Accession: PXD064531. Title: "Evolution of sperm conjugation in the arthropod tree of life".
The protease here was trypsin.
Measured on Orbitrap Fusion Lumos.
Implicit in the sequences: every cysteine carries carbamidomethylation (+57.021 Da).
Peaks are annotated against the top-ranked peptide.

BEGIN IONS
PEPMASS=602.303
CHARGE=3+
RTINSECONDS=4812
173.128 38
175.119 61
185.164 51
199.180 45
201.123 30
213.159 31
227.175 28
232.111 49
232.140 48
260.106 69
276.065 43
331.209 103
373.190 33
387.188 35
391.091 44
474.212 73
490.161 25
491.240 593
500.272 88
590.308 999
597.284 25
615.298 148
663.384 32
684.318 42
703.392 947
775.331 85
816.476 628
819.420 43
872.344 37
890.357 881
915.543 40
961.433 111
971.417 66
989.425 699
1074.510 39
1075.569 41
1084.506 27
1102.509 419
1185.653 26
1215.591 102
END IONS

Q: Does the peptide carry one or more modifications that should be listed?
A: Nope.

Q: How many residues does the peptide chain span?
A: Number of residues: 15.

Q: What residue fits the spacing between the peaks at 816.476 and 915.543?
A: The gap equals 99.067 and corresponds to valine (V), which has a residue mass of 99.068.

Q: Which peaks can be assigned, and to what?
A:
mz,ion
175.12,y1 +R
232.14,y2 +G
331.21,y3 +V
491.24,y4 +C
590.31,y5 +V
703.39,y6 +L
816.48,y7 +L
915.54,y8 +V
387.19,b3 +KEE
500.27,b4 +L
615.30,b5 +D
775.33,b6 +C
890.36,b7 +D
989.43,b8 +V
1102.51,b9 +L
1215.59,b10 +L
474.21,y4-NH3
597.28,b5-H2O
872.34,b7-H2O
971.42,b8-H2O
1084.51,b9-H2O
961.43,a8
1074.51,a9
185.16,internal VL-CO
199.18,internal LL-CO
213.16,internal VL
227.18,internal LL
232.11,internal VC-CO
260.11,internal VC
276.07,internal DC
373.19,internal LVC
391.09,internal DCD
490.16,internal DCDV

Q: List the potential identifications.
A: KEELDCDVLLVCVGR
Certainty: almost certain

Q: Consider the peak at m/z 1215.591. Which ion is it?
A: The ion b10 gives the peak at m/z 1215.591; it corresponds to the first 10 residues (KEELDCDVLL), charge 1+.

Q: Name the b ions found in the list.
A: b3, b4, b5, b6, b7, b8, b9 and b10.

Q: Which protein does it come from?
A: dihydrolipoyl dehydrogenase (g.22764, A0A1B6H2C0, Cuerna arida), residues 314 to 328.